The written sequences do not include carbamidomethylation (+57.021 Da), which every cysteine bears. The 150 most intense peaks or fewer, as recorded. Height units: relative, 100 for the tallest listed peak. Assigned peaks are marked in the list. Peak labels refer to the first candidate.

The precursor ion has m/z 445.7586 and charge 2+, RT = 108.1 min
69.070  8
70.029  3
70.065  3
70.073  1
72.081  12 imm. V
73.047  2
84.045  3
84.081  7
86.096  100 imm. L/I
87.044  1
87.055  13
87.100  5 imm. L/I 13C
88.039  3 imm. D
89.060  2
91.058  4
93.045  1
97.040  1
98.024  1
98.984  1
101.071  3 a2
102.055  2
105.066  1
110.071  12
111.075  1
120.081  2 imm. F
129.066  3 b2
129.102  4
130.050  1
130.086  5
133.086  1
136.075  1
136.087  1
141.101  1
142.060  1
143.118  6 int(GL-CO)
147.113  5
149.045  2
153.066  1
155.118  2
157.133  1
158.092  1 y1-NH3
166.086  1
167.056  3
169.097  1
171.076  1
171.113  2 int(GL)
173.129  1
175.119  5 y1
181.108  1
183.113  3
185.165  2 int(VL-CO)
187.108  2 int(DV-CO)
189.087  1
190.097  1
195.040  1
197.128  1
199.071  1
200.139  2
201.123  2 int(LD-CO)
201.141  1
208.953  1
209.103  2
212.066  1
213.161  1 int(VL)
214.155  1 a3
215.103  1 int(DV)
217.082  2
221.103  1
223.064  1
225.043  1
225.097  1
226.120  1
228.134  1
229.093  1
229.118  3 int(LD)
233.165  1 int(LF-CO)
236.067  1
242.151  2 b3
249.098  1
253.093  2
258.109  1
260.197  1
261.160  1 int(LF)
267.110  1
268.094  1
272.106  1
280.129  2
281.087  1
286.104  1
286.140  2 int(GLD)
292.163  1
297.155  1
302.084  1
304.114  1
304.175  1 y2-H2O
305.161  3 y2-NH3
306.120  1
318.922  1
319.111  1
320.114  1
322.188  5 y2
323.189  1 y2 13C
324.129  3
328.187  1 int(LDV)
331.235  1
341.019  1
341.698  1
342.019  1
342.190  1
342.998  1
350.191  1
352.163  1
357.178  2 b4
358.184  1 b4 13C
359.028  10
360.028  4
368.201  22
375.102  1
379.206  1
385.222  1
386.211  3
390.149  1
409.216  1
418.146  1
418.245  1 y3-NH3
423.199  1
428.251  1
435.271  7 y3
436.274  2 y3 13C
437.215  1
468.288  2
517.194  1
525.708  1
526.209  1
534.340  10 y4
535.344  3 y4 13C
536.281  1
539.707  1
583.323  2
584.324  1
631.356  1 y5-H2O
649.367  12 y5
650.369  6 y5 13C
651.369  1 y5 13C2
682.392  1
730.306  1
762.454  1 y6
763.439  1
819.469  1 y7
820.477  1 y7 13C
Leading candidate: AGLDVLFR [confident]
Modified residues: none
Molecular formula: C41H67N11O11
Calculated mass: 889.5022 Da
Error: +0.6 ppm
Bond coverage: 7 of 7
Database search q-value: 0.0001
Neutral mass: 889.503 Da

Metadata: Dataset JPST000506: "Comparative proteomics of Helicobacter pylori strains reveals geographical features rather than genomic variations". The sample: organism: Helicobacter pylori. Protease: trypsin.